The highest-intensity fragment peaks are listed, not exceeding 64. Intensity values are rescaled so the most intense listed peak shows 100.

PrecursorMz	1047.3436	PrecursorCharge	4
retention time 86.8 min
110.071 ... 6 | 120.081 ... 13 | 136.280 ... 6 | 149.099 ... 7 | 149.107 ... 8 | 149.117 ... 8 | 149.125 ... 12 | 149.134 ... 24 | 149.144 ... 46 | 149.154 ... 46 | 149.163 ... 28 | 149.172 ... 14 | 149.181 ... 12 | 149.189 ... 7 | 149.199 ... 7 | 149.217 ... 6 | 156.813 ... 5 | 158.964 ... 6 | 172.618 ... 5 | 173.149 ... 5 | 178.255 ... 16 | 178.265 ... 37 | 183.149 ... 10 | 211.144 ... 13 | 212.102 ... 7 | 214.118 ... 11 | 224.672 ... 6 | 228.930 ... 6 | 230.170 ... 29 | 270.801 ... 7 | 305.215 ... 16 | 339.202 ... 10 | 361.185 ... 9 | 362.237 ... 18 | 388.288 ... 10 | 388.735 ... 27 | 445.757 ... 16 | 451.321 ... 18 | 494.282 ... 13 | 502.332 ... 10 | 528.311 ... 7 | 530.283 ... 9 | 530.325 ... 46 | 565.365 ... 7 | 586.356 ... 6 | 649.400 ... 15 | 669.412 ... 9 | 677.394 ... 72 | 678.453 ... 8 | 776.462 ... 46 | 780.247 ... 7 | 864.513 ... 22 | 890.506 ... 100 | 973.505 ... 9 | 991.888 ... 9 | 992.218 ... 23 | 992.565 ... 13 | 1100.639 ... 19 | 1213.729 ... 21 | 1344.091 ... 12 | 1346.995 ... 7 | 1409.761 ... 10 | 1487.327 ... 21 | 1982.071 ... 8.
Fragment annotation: 890.506 -> b6+, 677.394 -> b4+, 530.325 -> b3+, 776.462 -> b5+, 992.218 -> y17+++ isotope, 864.513 -> y5+, 1487.327 -> y17++, 1213.729 -> b9+, 1100.639 -> b8+, 362.237 -> b1+, 451.321 -> y1+, 305.215 -> intact tag, 649.400 -> a4+, 992.565 -> y6+, 120.081 -> immonium F, 211.144 -> PL internal, 214.118 -> VN internal, 183.149 -> PL-CO internal, 502.332 -> a3+, 991.888 -> y17+++, 361.185 -> FVN internal, 678.453 -> y3+, 565.365 -> y2+, 212.102 -> NP internal
Putative peptide: (tmtpro)-GPAFVNPLIPENK(tmtpro)EEEELFK(tmtpro)QGELNK(tmtpro) - 0.90
Modifications: a TMTpro tag on the N-terminus, a TMTpro tag on K13, a TMTpro tag on K20 and a TMTpro tag on K26
Error: -0.4 ppm
Share of listed intensity explained: 51%
Bond coverage: 12 of 25
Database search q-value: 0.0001
Taxon: Mus musculus

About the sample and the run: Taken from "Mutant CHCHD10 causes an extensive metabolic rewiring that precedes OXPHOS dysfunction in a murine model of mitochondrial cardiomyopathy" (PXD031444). The sample was obtained from Mus musculus. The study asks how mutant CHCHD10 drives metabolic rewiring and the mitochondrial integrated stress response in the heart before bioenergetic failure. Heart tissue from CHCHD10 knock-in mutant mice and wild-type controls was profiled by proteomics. Protein cleavage by trypsin. Instrument: Orbitrap Fusion Lumos, HCD.